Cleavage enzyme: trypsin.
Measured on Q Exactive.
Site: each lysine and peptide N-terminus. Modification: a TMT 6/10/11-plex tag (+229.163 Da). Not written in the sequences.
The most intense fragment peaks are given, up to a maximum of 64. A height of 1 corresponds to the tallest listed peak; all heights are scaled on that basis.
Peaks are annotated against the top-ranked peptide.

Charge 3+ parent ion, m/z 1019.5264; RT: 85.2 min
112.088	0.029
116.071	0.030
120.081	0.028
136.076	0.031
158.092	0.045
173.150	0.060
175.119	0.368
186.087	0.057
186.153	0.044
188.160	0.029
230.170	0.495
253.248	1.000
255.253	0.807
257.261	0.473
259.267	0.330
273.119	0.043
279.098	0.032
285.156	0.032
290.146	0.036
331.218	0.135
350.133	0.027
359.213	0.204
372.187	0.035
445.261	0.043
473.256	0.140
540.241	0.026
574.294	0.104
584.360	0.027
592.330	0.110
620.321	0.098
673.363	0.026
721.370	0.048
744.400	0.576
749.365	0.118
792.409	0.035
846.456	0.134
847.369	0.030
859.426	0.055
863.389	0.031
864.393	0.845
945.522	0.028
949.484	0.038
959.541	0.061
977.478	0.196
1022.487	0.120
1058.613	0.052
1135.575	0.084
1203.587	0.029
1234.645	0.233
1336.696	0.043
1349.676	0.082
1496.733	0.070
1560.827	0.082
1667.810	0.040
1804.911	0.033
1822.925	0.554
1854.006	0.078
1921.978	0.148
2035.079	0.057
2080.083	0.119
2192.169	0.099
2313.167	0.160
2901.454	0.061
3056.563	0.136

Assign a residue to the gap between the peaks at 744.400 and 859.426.
Gap: 115.026 | Match: aspartate (D) | Residue mass: 115.027

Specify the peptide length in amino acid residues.
A total of 22 residues.

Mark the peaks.
imm R-NH3: 112.09
imm F: 120.08
imm Y: 136.08
y1-NH3: 158.09
y1: 175.12
internal GQ: 186.09
intact tag: 230.17
y2-NH3: 273.12
internal YD: 279.10
internal VGQ: 285.16
y2: 290.15
a1: 331.22
internal YDA: 350.13
b1: 359.21
y3-NH3: 372.19
a2: 445.26
b2: 473.26
y5: 574.29
internal PEK: 584.36
a3: 592.33
b3: 620.32
y6: 673.36
a4: 721.37
y7: 744.40
b4: 749.37
internal PEKFD: 846.46
b5-NH3: 847.37
y8: 859.43
b5: 864.39
internal PEKFDV: 945.52
a6: 949.48
b6: 977.48
y9: 1022.49
y10: 1135.58
y11: 1234.65
y12: 1349.68
y13: 1496.73
b9: 1560.83
b11-H2O: 1804.91
b11: 1822.93
y14: 1854.01
b12: 1921.98
b13: 2035.08
y16: 2080.08
b15: 2313.17
parent: 3056.56

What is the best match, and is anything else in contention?
ENFEDLPEKFDVIYDAVGQVDR
Estimated confidence: 99%

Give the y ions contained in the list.
y1, y2, y5, y6, y7, y8, y9, y10, y11, y12, y13, y14 and y16.

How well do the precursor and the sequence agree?
Using the theoretical m/z of 1019.5254, one obtains an error of +1.0 ppm.

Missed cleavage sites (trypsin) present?
No cut occurred after K9, so the count is 1.